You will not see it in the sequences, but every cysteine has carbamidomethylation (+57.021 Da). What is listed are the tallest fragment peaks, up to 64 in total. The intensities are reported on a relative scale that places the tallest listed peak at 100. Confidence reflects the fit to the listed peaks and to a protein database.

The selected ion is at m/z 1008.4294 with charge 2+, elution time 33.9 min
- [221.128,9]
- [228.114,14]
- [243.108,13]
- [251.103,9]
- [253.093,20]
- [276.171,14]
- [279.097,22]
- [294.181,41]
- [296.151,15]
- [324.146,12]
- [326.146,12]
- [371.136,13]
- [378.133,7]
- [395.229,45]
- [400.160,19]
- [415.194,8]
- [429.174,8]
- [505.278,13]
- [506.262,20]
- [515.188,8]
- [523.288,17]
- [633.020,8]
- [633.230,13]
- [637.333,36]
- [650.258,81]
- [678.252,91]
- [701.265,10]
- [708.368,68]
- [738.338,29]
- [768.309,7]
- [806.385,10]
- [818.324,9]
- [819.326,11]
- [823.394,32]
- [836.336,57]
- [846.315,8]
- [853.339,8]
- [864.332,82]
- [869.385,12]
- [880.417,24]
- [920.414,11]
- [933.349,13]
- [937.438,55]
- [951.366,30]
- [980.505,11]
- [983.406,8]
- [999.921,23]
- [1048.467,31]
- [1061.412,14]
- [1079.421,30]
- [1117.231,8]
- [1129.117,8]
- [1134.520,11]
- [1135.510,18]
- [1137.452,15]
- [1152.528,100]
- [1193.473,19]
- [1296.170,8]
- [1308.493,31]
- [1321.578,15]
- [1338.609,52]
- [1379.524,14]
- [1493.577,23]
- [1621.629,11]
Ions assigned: y2 at 294.181, y3 at 395.229, y4 at 523.288, y5 at 637.333, y6 at 708.368, y7 at 823.394, y8 at 880.417, y9 at 937.438, y11 at 1152.528, y12 at 1338.609, y13++ at 738.338, y15++ at 869.385, b2 at 279.097, b5 at 678.252, b6 at 864.332, b7 at 951.366, b8 at 1079.421, b10 at 1193.473, b11 at 1308.493, b12 at 1379.524, b13 at 1493.577, b14 at 1621.629, y2-H2O at 276.171, y4-H2O at 505.278, y4-NH3 at 506.262, y9-NH3 at 920.414, y10-NH3 at 1048.467, y11-H2O at 1134.520, y11-NH3 at 1135.510, y12-NH3 at 1321.578, b6-H2O at 846.315, b7-H2O at 933.349, b8-H2O at 1061.412, a2 at 251.103, a5 at 650.258, a6 at 836.336, precursor-NH3++ at 999.921, int NQ at 243.108, int DH at 253.093, int HW-CO at 296.151, int HW at 324.146, int DFD at 378.133, int FDH at 400.160, int ANQT at 415.194, int N(deam)ANQ at 429.174, int DFDH at 515.188
Putative IDs:
  YDFDHWSQGGN(deam)ANQTFK - 99%
Elemental formula: C90H118N24O30; Theoretical neutral mass: 2014.8446 Da; Precursor mass error: -0.2 ppm; Matched intensity: 88%; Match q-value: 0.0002; Protein's organism: Flavobacterium johnsoniae; Precursor neutral mass: 2014.844 Da; Order taken from the database: Y1-D2, F3-D4, F16-K17

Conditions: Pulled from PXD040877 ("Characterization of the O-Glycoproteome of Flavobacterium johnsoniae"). The analysed material came from Flavobacterium johnsoniae UW101. Conditions of this sample: strain: UW101; extract: SDS-PAGE gel bands, trypsin digest. Proteins were subjected to digestion with trypsin. Which instrument? Orbitrap Fusion Lumos.